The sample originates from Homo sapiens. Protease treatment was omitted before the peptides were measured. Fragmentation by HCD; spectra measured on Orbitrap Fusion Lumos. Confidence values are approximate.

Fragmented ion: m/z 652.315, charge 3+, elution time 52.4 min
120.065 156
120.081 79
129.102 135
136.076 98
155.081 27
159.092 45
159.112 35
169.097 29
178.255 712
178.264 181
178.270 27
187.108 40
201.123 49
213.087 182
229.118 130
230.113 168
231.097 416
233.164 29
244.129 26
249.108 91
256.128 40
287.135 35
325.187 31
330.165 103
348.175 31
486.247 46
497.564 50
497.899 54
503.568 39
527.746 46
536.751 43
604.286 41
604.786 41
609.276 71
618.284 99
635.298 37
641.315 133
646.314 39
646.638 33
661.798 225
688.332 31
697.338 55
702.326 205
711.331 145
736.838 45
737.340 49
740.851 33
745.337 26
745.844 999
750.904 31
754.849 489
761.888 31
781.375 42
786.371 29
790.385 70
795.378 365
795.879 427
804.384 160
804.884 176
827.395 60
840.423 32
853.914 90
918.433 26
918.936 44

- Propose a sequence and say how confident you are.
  {"YRSPHWGSTYSVSVVET": "secure, 99%"}

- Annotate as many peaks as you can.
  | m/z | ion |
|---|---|
| 120.07 | y1 |
| 249.11 | y2 |
| 348.18 | y3 |
| 641.32 | b5 |
| 827.40 | b6 |
| 536.75 | b9++ |
| 618.28 | b10++ |
| 661.80 | b11++ |
| 711.33 | b12++ |
| 754.85 | b13++ |
| 804.38 | b14++ |
| 853.91 | b15++ |
| 918.43 | b16++ |
| 231.10 | y2-H2O |
| 330.17 | y3-H2O |
| 486.25 | b4-H2O |
| 527.75 | b9-H2O++ |
| 609.28 | b10-H2O++ |
| 702.33 | b12-H2O++ |
| 745.84 | b13-H2O++ |
| 795.38 | b14-H2O++ |
| 646.31 | prec-H2O+++ |
| 646.64 | prec-NH3+++ |
| 159.11 | internal-SV-CO |
| 169.10 | internal-SV-H2O |
| 187.11 | internal-SV |
| 201.12 | internal-VE-CO |
| 229.12 | internal-VE |
| 136.08 | imm. Y |
| 159.09 | imm. W |
| 795.88 | b14-H2O++ M+1 |
| 804.88 | b14++ M+1 |
| 918.94 | b16++ M+1 |